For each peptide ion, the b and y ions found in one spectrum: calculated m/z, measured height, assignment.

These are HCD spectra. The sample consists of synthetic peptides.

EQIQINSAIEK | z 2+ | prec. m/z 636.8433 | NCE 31
147.113 33 y1
258.108 90 b2
276.155 27 y2
371.193 13 b3
389.239 28 y3
460.277 14 y4
499.251 10 b4
508.293 5 y9²⁺
547.309 28 y5
661.352 100 y6
774.436 100 y7
902.494 69 y8
997.531 33 b9
1015.578 79 y9

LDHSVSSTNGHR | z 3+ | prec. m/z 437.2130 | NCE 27
156.593 5 y2²⁺
175.119 25 y1
185.103 8 y3²⁺
229.118 8 b2
242.125 16 y4²⁺
292.649 19 y5²⁺
312.178 15 y2
320.158 7 b6²⁺
336.165 7 y6²⁺
366.177 18 b3
369.199 65 y3
379.681 8 y7²⁺
429.215 3 y8²⁺
453.209 17 b4
472.731 8 y9²⁺
483.242 100 y4
541.260 21 y10²⁺
552.278 19 b5
584.290 33 y5
598.774 10 y11²⁺
639.310 19 b6
671.322 20 y6
726.342 10 b7
758.354 24 y7
827.389 4 b8
857.422 4 y8
944.454 8 y9

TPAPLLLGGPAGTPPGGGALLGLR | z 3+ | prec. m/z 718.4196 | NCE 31
175.119 11 y1
199.108 2 b2
270.145 3 b3
288.203 3 y2
345.224 2 y3
455.777 26 y10²⁺
458.309 2 y4
480.282 1 b5
504.303 100 y11²⁺
571.393 1 y5
593.366 4 b6
699.451 1 y7
706.450 5 b7
756.473 4 y8
763.471 1 b8
813.494 11 y9
820.493 12 b9
910.547 35 y10
988.583 3 b11
1007.600 30 y11
1045.604 2 b12
1146.652 5 b13

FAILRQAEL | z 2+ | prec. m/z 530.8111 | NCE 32
132.102 22 y1
219.113 55 b2
261.145 2 y2
301.195 1 b5²⁺
332.197 11 b3
365.216 3 y6²⁺
365.224 3 b6²⁺
400.742 2 b7²⁺
421.758 2 y7²⁺
445.281 1 b4
460.240 1 y4
465.264 1 b8²⁺
601.382 9 b5
616.341 37 y5
729.425 91 y6
729.441 91 b6
800.478 25 b7
842.509 100 y7
913.547 43 y8
929.520 32 b8

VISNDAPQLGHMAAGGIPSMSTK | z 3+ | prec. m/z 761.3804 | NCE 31
147.113 12 y1
213.160 41 b2
248.160 11 y2
300.192 6 b3
325.663 3 y6²⁺
335.193 17 y3
466.233 8 y4
529.262 3 b5
553.265 7 y5
600.299 2 b6
632.311 8 b12²⁺
644.313 5 y13²⁺
650.318 100 y6
672.824 4 y14²⁺
729.366 6 y15²⁺
760.370 3 b16²⁺
763.402 3 y7
793.395 2 y16²⁺
820.423 6 y8
841.921 78 y17²⁺
877.440 53 y18²⁺
877.445 53 y9
934.953 9 y19²⁺
948.482 18 y10
991.975 8 y20²⁺
1017.990 2 b21²⁺
1019.519 20 y11
1035.491 54 y21²⁺
1092.033 2 y22²⁺
1150.559 16 y12
1287.618 7 y13
1344.640 19 y14
1457.724 5 y15
1682.835 6 y17

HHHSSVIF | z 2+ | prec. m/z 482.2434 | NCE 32
166.086 100 y1
250.112 14 b4²⁺
275.125 46 b2
279.170 36 y2
293.628 81 b5²⁺
343.162 54 b6²⁺
412.184 15 b3
586.248 33 b5
685.316 73 b6
798.401 10 b7

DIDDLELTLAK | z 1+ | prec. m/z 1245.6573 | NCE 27
331.234 25 y3
432.282 100 y4
459.172 38 b4
545.366 61 y5
572.256 42 b5
701.299 79 b6
787.492 21 y7
814.383 32 b7
902.519 16 y8
915.431 53 b8
1017.546 19 y9

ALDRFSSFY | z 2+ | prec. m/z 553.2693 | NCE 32
182.081 100 y1
185.128 8 b2
300.155 1 b3
329.150 32 y2
389.198 1 b7²⁺
416.182 1 y3
456.257 13 b4
603.325 6 b5
690.357 18 b6
777.389 87 b7
806.383 5 y6
921.410 32 y7
924.457 59 b8
1034.494 4 y8

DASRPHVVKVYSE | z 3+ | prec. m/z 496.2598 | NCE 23
148.060 72 y1
187.071 19 b2
235.092 31 y2
332.662 51 b6²⁺
382.196 58 b7²⁺
412.232 12 y7²⁺
430.204 7 b4
431.730 8 b8²⁺
529.287 8 y9²⁺
545.312 14 b10²⁺
625.319 14 y5
626.844 40 b11²⁺
650.854 100 y11²⁺
664.316 53 b6
670.359 30 b12²⁺
686.373 11 y12²⁺
724.388 38 y6
823.456 14 y7
862.453 8 b8

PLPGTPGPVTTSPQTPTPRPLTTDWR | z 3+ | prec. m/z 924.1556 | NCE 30
175.119 4 y1
211.144 9 b2
361.198 100 y2
365.218 3 b4
466.266 8 b5
476.225 2 y3
670.359 1 y11²⁺
791.405 1 y6
833.439 9 y14²⁺
876.955 6 y15²⁺
888.457 2 y7
927.479 9 y16²⁺
978.003 15 y17²⁺
1027.537 2 y18²⁺
1076.063 10 y19²⁺
1104.574 9 y20²⁺
1105.589 6 b12
1153.100 43 y21²⁺
1203.624 2 y22²⁺
1205.634 2 b24²⁺
1232.135 3 y23²⁺
1280.661 11 y24²⁺